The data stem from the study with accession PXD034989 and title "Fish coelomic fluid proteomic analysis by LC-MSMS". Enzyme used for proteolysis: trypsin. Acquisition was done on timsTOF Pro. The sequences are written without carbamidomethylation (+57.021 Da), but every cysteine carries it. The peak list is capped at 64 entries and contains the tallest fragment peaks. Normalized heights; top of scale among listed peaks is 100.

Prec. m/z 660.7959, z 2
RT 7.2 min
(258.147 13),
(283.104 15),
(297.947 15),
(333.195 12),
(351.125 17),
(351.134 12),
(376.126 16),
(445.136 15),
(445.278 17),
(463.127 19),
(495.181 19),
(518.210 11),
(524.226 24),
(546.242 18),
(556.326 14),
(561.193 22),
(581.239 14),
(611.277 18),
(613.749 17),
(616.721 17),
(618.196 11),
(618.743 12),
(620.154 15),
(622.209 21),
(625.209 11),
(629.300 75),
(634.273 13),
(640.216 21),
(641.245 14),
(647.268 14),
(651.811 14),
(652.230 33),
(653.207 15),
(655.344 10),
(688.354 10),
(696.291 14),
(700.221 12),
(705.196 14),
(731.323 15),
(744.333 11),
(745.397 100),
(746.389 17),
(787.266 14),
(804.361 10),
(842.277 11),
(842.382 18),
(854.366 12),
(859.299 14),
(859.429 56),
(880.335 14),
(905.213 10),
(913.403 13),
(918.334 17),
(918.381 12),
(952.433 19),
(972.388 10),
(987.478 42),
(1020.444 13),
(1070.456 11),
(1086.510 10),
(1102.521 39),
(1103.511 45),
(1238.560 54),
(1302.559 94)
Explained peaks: 445.278 = y(4); 688.354 = y(6); 745.397 = y(7); 859.429 = y(8); 987.478 = y(9); 1102.521 = y(10); 445.136 = b(4)-NH3; 859.299 = b(8)-NH3; 972.388 = b(9)-NH3
First choice: M(ox)ADQNGDQIANK [0.99]
Elemental formula: C51H85N17O22S
Error: -0.3 ppm
Explained intensity: 23%
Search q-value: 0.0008
Neutral mass: 1319.577 Da
Residues whose order the peaks leave open: M1-A2, D7-Q8, I9-K12